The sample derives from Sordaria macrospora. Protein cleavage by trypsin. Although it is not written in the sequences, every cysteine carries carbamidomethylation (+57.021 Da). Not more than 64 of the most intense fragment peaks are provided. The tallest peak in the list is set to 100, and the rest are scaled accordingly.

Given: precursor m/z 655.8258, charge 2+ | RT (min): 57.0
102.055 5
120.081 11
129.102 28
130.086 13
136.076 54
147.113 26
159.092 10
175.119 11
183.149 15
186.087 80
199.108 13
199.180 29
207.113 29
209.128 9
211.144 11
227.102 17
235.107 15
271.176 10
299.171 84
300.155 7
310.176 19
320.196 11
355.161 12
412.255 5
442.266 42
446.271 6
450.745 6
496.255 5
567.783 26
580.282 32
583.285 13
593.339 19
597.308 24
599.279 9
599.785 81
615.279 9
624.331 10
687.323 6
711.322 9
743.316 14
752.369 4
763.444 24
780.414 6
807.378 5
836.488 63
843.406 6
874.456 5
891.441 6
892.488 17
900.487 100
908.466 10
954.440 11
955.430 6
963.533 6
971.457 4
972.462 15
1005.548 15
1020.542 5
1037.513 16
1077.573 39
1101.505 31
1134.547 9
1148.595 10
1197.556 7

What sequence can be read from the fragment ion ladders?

Since the precursor at m/z 655.8258 has charge 2+, its neutral mass is 1309.637 Da.

y ions read from the C-terminal end; the starting point is water plus a proton (19.018):
y1 147.113: +128.095 = K
y2 310.176: +163.063 = Y
y3 496.255: +186.079 = W
y4 583.285: +87.030 = S
y6 843.406: +260.121 = a gap (could be L/I + M(+15.99), or P + Y, in either order)
y7 971.457: +128.051 = Q
y9 1197.556: +226.099 = a gap (could be E + P, in either order)
What remains between the final y ion and the whole peptide (MH+)? 113.09 = L/I

Series: b; read from: N-terminus; start: a proton (1.007):
b2 211.144: +210.137 = a gap (could be L/I + P, in either order)
b(n) 615.279: +404.135 = a gap that this step does not resolve

Joining the ladders at b 211.144 and y 1197.556: 97.05 = P
Joining the ladders at b 211.144 and y 971.457: 129.05 = E
Joining the ladders at b 615.279 and y 843.406: 147.03 = M(+15.99)
Joining the ladders at b 615.279 and y 583.285: 113.09 = L/I

Matched to LPEQM(ox)LSWYK, 1309.638 Da calc. The steps do not tell L from I, so the letters chosen there are not shown by the ladders.

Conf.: 0.99
Labelled peaks: 102.055 [imm. E] | 129.102 [y1-H2O] | 130.086 [y1-NH3] | 136.076 [imm. Y] | 147.113 [y1] | 159.092 [imm. W] | 183.149 [a2] | 211.144 [b2] | 310.176 [y2] | 496.255 [y3] | 583.285 [y4] | 599.279 [y9++] | 615.279 [b5] | 843.406 [y6] | 954.440 [y7-NH3] | 971.457 [y7] | 1197.556 [y9]
Likely also present: YAGGAEGLFGTLR, 2+, precursor 656.34. Ions: 175.119 [y1] | 235.107 [b2] | 446.271 [y4] | 593.339 [y5] | 763.444 [y7] | 892.488 [y8] | 1020.542 [y10] | 1077.573 [y11]